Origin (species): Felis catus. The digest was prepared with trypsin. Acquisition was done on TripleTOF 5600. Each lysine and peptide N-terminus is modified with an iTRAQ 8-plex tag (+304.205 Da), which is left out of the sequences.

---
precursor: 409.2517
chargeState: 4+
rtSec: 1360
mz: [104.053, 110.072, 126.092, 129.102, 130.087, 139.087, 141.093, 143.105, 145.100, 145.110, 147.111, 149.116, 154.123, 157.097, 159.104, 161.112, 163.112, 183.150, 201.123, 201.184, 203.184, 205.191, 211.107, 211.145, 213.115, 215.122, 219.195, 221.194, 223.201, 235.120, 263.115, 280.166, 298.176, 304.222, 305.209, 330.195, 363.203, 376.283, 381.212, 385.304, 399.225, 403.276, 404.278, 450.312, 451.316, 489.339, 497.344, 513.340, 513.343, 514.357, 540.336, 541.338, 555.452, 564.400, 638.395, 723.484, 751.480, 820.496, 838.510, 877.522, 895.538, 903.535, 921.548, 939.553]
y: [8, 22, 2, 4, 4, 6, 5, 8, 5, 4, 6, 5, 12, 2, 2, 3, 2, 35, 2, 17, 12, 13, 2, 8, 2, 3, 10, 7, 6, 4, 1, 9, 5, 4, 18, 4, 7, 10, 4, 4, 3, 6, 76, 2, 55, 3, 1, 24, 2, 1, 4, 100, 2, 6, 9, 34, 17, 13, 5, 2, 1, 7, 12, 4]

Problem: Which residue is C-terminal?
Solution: Lysine (K)

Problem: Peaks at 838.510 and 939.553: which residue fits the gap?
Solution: Gap of 101.043 observed, consistent with residue mass 101.048 for threonine (T).

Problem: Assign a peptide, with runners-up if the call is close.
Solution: VHPISTMIK (0.99)

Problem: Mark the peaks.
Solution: {"451.316": "y1", "564.400": "y2", "404.278": "b1", "541.338": "b2", "638.395": "b3", "751.480": "b4", "838.510": "b5", "939.553": "b6", "820.496": "b5-H2O", "921.548": "b6-H2O", "376.283": "a1", "513.343": "a2", "723.484": "a4", "183.150": "PI-CO internal", "201.123": "IS internal", "211.145": "PI internal", "235.120": "HP internal", "280.166": "PIS-H2O internal", "298.176": "PIS internal", "399.225": "PIST internal", "104.053": "imm. M", "110.072": "imm. H", "305.209": "whole tag"}

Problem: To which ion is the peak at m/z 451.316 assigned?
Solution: m/z 451.316 corresponds to y1, i.e. the last residue (K), charge 1+.

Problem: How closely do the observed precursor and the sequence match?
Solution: A theoretical m/z of 409.2534 puts the error at -4.3 ppm.